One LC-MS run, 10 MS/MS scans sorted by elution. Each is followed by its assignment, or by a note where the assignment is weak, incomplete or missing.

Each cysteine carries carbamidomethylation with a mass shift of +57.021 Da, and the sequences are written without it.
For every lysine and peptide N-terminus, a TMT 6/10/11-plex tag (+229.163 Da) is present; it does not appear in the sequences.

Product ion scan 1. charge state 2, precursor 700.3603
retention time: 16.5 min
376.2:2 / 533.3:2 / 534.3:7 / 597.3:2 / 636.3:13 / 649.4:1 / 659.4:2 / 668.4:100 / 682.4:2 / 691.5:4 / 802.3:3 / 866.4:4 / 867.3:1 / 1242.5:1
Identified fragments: y3 = 534.3, precursor-H2O++ = 691.5, b6 = 866.4, b3 = 533.3, y1 = 376.2, y4 = 649.4
Matches:
* ESSM[+15.9949]ADASK	probable

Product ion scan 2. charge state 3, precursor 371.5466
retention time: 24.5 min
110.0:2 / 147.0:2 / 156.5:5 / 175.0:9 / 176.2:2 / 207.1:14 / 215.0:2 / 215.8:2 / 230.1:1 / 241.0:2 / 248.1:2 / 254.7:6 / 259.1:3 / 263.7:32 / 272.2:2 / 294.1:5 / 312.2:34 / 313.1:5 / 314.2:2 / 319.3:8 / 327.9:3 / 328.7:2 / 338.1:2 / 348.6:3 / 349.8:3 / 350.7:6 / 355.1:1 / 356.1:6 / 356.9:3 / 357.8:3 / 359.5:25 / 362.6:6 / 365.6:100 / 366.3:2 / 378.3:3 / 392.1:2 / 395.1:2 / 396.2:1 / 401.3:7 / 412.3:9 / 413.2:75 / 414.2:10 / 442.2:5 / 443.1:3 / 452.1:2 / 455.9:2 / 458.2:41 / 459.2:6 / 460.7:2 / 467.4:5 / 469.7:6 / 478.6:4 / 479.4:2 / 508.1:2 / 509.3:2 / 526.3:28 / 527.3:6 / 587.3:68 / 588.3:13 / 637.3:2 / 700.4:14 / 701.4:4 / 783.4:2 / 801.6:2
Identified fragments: precursor-H2O+++ = 365.6, y3 = 413.2, b3 = 587.3, b2 = 458.2, y2 = 312.2, y4++ = 263.7, y4 = 526.3, b4 = 700.4, y3++ = 207.1, b3 M+1 = 588.3, y3 M+1 = 414.2, y1 = 175.0, y5-H2O++ = 319.3, b5++ = 401.3, b2 M+1 = 459.2, y4 M+1 = 527.3, b6++ = 469.7, b4++ = 350.7, y2++ = 156.5, b4 M+1 = 701.4, b5 = 801.6, imm. H = 110.0
Matches:
* EVELTHR	confident

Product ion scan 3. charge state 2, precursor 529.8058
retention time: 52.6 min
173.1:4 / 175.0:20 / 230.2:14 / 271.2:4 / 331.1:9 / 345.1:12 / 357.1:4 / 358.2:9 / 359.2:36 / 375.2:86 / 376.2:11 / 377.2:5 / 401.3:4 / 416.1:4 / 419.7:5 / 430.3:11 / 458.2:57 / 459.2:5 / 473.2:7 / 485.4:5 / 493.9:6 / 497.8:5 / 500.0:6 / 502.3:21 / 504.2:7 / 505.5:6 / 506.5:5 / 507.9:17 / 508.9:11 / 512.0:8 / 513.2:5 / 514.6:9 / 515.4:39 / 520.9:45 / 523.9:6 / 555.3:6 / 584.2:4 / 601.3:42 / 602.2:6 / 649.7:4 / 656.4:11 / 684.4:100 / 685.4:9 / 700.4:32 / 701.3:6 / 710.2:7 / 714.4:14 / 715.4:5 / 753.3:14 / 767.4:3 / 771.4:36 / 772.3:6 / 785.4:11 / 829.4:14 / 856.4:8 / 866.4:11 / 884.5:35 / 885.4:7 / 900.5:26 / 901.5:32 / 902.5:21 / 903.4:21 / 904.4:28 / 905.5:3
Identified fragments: b4 = 684.4, y3 = 375.2, b2 = 458.2, precursor-H2O++ = 520.9, y5 = 601.3, b1 = 359.2, b5 = 771.4, b6 = 884.5, y6 = 700.4, y1 = 175.0, b5-H2O = 753.3, b6-H2O = 866.4, y3 M+1 = 376.2, a4 = 656.4, a2 = 430.3, y3-NH3 = 358.2, a1 = 331.1, b4 M+1 = 685.4, a6 = 856.4, y4 = 504.2, b6 M+1 = 885.4, y6 M+1 = 701.3, y5 M+1 = 602.2, b5 M+1 = 772.3, b3 = 555.3, b2 M+1 = 459.2, y5-NH3 = 584.2, y3-H2O = 357.1, y2-NH3 = 271.2
Matches:
* EVPESLR	probable

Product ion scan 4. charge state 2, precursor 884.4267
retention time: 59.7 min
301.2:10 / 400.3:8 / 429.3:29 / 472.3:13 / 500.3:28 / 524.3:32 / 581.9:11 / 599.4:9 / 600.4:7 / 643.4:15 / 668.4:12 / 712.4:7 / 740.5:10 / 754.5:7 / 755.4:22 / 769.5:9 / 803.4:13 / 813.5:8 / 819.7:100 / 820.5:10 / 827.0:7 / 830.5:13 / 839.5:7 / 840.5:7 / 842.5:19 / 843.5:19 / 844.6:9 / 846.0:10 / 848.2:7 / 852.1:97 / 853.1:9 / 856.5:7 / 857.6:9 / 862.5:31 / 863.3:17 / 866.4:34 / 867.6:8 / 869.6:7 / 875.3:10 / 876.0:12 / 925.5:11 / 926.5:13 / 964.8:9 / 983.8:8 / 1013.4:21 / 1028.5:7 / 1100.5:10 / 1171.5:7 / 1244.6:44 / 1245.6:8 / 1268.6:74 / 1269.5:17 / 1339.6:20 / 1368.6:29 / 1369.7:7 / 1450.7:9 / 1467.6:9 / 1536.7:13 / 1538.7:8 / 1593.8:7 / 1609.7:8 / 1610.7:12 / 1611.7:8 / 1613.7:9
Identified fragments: y11 = 1268.6, b10 = 1244.6, y4 = 524.3, b2 = 429.3, b3 = 500.3, b6 = 755.4, y8 = 1013.4, y12 = 1339.6, y11 M+1 = 1269.5, b12 = 1536.7, a3 = 472.3, b5 = 668.4, y9 = 1100.5, b1 = 301.2, precursor-H2O++ = 875.3, y13-NH3 = 1450.7, y13 = 1467.6, b10 M+1 = 1245.6, y10 = 1171.5, b13 = 1593.8
Matches:
* AQAPASPYNDYEGR	confident

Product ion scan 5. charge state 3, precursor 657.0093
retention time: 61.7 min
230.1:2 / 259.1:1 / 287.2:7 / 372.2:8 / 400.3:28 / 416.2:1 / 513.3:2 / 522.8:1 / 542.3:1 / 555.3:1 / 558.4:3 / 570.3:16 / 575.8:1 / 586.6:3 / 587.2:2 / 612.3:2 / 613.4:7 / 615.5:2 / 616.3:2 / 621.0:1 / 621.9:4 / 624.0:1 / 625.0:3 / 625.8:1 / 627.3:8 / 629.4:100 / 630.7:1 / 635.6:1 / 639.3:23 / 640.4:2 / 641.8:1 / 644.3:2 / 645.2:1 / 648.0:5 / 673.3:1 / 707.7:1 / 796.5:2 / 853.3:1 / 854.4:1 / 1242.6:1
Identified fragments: -
Matches: unknown

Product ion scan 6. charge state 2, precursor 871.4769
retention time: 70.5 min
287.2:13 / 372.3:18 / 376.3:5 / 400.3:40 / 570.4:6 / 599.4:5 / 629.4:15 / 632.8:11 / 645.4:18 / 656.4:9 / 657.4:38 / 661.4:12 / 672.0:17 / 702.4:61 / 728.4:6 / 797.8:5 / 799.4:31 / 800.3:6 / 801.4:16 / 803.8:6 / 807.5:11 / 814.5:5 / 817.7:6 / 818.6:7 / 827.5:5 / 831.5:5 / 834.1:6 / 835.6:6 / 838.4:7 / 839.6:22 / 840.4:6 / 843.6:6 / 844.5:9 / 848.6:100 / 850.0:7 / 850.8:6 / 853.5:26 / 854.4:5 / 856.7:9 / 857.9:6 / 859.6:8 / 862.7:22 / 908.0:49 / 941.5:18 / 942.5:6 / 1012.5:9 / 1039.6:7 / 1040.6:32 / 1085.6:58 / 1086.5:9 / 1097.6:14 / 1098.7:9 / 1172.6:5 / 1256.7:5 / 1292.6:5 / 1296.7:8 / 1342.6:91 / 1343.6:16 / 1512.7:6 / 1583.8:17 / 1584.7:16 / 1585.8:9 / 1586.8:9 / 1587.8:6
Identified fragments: -
Matches: none found

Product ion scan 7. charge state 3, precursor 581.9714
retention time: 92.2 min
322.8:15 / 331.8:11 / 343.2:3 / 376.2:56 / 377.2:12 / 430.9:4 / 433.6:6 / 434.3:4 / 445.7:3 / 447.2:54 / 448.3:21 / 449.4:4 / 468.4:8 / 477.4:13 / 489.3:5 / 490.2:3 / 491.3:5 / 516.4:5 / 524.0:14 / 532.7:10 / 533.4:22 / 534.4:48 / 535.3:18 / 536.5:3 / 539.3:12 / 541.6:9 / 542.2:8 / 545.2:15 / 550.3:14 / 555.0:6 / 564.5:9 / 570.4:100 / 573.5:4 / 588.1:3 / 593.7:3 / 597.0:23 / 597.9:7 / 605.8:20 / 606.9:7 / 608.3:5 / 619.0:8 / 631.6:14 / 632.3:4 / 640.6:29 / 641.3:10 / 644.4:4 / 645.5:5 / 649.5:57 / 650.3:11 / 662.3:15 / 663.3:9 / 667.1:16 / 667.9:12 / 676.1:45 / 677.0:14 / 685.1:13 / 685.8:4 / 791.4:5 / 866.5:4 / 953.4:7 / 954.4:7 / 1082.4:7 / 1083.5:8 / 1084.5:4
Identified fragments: -
Matches: not identified

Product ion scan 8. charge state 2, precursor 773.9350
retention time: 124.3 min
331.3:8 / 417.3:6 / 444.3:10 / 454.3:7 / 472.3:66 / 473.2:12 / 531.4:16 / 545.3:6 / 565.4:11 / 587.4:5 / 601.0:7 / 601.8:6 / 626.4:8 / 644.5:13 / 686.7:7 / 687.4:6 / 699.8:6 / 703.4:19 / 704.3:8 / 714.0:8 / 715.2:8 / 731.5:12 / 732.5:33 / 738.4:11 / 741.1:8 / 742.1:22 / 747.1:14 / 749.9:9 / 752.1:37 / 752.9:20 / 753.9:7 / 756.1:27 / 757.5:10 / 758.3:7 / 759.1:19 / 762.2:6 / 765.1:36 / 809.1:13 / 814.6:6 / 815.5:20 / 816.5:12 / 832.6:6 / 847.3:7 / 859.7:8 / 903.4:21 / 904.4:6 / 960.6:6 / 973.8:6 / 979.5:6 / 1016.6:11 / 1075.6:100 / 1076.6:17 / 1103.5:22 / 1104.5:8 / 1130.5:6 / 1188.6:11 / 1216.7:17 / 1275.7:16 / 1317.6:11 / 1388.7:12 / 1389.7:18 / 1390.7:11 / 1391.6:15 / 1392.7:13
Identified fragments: b8 = 1075.6, y4 = 472.3, precursor-H2O++ = 765.1, y10 = 1103.5, y8 = 903.4, a5 = 703.4, y11 = 1216.7, b8 M+1 = 1076.6, b10 = 1275.7, b3 = 531.4, b4 = 644.5, y4 M+1 = 473.2, y7 = 816.5, b5 = 731.5, b9 = 1188.6, y9 = 1016.6, b2 = 444.3, y10 M+1 = 1104.5, b1 = 331.3, b4-H2O = 626.4, y4-H2O = 454.3, b6 = 832.6, b6-H2O = 814.6, y8 M+1 = 904.4, b7 = 960.6, y5 = 587.4
Matches:
* TLSISTQDLSPR	confident

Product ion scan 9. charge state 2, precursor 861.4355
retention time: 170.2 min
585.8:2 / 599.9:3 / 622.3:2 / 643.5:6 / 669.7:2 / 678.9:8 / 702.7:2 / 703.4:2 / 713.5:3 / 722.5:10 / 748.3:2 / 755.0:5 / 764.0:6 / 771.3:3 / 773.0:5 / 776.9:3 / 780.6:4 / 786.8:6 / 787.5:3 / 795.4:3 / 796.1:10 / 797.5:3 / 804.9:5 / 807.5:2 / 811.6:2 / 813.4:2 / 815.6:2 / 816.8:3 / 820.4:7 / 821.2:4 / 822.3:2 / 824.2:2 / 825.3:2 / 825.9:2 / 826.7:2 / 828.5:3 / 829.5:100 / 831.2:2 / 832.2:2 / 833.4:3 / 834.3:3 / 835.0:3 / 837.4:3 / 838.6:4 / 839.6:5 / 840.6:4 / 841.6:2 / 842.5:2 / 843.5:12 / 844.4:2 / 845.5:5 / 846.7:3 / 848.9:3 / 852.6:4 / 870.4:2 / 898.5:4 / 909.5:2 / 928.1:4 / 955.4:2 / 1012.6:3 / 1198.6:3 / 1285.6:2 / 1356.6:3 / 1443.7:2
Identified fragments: -
Matches: no confident match

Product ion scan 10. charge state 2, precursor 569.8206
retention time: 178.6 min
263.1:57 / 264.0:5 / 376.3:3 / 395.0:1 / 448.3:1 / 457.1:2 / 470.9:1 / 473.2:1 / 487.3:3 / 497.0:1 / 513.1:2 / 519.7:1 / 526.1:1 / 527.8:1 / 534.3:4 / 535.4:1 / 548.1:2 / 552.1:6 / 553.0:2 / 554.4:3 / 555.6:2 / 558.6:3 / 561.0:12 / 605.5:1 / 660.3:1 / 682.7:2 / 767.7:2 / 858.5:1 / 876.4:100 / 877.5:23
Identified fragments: -
Matches: unknown

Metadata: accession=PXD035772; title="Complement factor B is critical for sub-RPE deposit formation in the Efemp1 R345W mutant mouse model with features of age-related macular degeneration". Species of origin: Mus musculus. The study tests whether alternative complement pathway factor B (Cfb) is needed for sub-RPE deposit formation in Efemp1 R345W knock-in mice, a model with features of age-related macular degeneration. Eye proteomes from aged mice of different genotypes were compared by TMT11 multiplexed quantitative proteomics. All runs are fractions of one pooled labelled sample. Proteolysis: trypsin. Instrument and fragmentation method: Orbitrap Fusion Lumos, CID. The fragment scans are low resolution (about ±0.5 m/z).